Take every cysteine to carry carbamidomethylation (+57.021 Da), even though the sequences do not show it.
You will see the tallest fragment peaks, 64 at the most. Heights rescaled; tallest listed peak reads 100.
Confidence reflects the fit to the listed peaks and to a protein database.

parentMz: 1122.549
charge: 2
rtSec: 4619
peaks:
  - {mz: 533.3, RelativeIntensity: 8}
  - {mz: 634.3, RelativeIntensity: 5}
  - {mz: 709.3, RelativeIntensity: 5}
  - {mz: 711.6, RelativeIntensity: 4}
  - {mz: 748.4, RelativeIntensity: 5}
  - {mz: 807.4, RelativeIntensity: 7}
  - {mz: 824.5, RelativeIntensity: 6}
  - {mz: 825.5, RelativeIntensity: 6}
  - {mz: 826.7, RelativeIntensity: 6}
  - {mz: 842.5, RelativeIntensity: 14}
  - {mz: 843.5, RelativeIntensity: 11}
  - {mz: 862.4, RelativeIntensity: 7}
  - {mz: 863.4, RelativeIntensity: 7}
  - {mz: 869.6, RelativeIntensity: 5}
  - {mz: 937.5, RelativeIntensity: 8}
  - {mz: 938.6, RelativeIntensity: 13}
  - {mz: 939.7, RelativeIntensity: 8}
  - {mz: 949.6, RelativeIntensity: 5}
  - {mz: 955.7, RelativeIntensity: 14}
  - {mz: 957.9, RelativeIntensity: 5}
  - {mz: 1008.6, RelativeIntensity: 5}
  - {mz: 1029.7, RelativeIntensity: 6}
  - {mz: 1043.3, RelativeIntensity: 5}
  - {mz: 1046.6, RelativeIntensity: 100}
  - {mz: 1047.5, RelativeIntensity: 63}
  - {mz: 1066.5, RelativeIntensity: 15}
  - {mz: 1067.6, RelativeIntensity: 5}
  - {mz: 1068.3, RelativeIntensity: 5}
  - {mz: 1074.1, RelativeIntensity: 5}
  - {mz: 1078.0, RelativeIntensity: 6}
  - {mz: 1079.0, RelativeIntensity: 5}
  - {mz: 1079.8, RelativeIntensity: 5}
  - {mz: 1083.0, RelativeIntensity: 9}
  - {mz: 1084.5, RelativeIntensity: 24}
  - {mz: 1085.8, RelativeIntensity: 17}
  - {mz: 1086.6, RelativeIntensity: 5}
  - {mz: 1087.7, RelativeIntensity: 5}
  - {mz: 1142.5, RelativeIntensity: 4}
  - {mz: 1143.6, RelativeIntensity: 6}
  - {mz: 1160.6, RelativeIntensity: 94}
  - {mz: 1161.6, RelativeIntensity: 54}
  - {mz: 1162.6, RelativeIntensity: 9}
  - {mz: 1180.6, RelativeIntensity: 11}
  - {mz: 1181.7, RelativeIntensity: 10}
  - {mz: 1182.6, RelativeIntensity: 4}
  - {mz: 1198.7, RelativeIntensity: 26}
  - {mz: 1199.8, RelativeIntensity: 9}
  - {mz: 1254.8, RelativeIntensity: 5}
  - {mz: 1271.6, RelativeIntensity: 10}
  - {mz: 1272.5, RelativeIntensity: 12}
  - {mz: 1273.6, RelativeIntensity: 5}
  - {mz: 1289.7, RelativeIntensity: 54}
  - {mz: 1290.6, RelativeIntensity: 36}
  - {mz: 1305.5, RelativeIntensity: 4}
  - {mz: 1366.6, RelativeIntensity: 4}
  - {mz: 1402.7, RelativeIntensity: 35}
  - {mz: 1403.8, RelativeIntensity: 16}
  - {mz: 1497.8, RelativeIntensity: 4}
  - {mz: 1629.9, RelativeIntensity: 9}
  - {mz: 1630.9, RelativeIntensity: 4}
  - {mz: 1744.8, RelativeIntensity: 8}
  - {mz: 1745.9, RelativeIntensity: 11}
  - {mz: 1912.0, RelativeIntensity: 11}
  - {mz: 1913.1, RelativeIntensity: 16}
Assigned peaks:
y5: 533.3
y6 +T: 634.3
y7 +N: 748.4
y8 +N: 862.4
y9 +S: 949.6
y10 +P: 1046.6
y11 +N: 1160.6
y12 +E: 1289.7
y13 +I: 1402.7
y15 +NL: 1629.9
y16 +D: 1744.8
b8: 842.5
b9 +I: 955.7
b10 +E: 1084.5
b11 +N: 1198.7
b18: 1912.0
y10-NH3: 1029.7
y11-NH3: 1143.6
y12-H2O: 1271.6
y14-H2O: 1497.8
b8-H2O: 824.5
b8-NH3: 825.5
b9-H2O: 937.5
b9-NH3: 938.6
b10-H2O: 1066.5
b11-H2O: 1180.6
b9-NH3 isotope: 939.7
y10 isotope: 1047.5
y11 isotope: 1161.6
b11 isotope: 1199.8
y12 isotope: 1290.6
y13 isotope: 1403.8
y15 isotope: 1630.9
b18 isotope: 1913.1
ID: DTIAVDNLIENPSNNTSLGEK
Confidence: 99%
Theoretical neutral mass: 2243.0917 Da
Intensity explained: 78%
Cleavages seen: 12 of 20
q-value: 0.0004
From protein: Uncharacterized protein (mhp445, Q600L0)
Protein positions: 118-138
Order not shown by the fragments: D1-V5, N7-L8, S17-L18, G19-K21

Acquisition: The study covers Mesomycoplasma hyopneumoniae 232 and Mycoplasma feriruminatoris. Conditions of this sample: strain: 232; material: cells; medium: Hayflick medium without glucose with 0.5% sodium pyruvate; time: 48 h growth. The sample was digested using trypsin. Run on LTQ Orbitrap Velos, fragmented with CID. Fragments were measured at unit resolution, so match them within 0.5 m/z.